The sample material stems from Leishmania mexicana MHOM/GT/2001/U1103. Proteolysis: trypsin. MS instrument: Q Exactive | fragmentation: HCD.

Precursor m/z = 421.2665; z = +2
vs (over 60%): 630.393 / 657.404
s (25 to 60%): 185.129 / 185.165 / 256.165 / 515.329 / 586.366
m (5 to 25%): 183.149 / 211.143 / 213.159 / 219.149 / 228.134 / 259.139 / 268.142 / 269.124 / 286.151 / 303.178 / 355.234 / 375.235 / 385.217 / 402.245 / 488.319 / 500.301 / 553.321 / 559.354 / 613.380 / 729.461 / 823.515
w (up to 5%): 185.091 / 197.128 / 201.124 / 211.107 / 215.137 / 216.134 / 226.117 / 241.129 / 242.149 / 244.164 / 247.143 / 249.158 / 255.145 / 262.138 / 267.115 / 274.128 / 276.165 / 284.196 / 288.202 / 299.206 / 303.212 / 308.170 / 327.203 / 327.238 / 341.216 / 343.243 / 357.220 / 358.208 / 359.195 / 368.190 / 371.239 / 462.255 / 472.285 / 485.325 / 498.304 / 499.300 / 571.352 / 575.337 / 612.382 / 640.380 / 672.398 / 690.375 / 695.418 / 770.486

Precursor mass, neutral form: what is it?
It comes to 840.518 Da, via (m/z − 1.00728) × 2.

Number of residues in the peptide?
8 amino acid residues.

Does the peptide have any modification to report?
Negative.

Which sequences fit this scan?
ALAALVQR
Conf.: 0.99

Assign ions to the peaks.
185.129 [b2], 185.165 [internal LV-CO], 213.159 [internal LV], 228.134 [internal VQ], 256.165 [b3], 284.196 [internal ALV], 286.151 [y2-NH3], 299.206 [a4], 303.178 [y2], 327.203 [b4], 341.216 [internal LVQ], 355.234 [internal AALV], 385.217 [y3-NH3], 402.245 [y3], 498.304 [y4-NH3], 515.329 [y4], 586.366 [y5], 640.380 [y6-NH3], 657.404 [y6], 770.486 [y7]

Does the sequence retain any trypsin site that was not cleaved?
It has none.

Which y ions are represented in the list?
y2, y3, y4, y5, y6 and y7.